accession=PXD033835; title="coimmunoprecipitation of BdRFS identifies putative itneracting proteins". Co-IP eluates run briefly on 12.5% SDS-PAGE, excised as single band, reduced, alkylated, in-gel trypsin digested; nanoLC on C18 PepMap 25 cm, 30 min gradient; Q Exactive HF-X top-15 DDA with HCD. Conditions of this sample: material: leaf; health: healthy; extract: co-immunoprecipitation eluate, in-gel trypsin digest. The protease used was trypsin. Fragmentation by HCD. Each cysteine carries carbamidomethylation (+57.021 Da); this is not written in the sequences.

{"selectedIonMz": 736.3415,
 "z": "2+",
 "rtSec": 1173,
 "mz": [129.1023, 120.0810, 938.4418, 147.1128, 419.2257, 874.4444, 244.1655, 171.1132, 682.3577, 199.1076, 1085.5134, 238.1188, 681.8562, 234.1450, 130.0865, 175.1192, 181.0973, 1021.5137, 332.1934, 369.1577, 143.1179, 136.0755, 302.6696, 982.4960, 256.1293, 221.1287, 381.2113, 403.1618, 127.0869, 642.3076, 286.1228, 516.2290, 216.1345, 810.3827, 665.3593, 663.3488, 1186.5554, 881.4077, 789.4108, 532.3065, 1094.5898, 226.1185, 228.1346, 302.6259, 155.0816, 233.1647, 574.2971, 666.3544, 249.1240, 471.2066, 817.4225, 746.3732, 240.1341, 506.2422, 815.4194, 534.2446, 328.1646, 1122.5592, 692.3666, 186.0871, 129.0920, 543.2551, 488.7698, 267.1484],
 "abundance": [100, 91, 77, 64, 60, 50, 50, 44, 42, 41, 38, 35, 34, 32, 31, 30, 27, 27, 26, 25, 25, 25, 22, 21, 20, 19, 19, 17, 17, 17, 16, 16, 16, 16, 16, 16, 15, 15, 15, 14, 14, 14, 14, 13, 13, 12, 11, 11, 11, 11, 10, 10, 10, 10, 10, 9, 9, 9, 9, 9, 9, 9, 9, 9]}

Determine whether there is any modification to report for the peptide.
Affirmative: oxidation on M8.

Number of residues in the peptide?
Residue count: 14.

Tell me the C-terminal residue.
Lysine, symbol K.

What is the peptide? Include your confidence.
MGPTFGAM[+15.9949]MISGQK
Est. probability: 0.95
Close rivals: -

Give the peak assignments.
129.10 = y1-H2O+; 120.08 = immonium F; 938.44 = y9+; 147.11 = y1+; 419.23 = y4+; 874.44 = y9-CH4SO+; 1085.51 = y10+; 238.12 = int GPT-H2O; 130.09 = y1-NH3+; 1021.51 = y10-CH4SO+; 332.19 = y3+; 369.16 = b4-H2O+; 256.13 = int GPT; 642.31 = y12++; 286.12 = b3+; 516.23 = b5-H2O+; 810.38 = y7+; 663.35 = y6+; 1186.56 = y11+; 881.41 = y8+; 532.31 = y5+; 817.42 = y8-CH4SO+; 506.24 = a5+; 534.24 = b5+; 1122.56 = y11-CH4SO+; 543.26 = y10++

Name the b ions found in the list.
b3 and b5.

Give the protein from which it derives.
Thiamine thiazole synthase, chloroplastic (LOC100841709, I1GTU4), residues 296 to 309.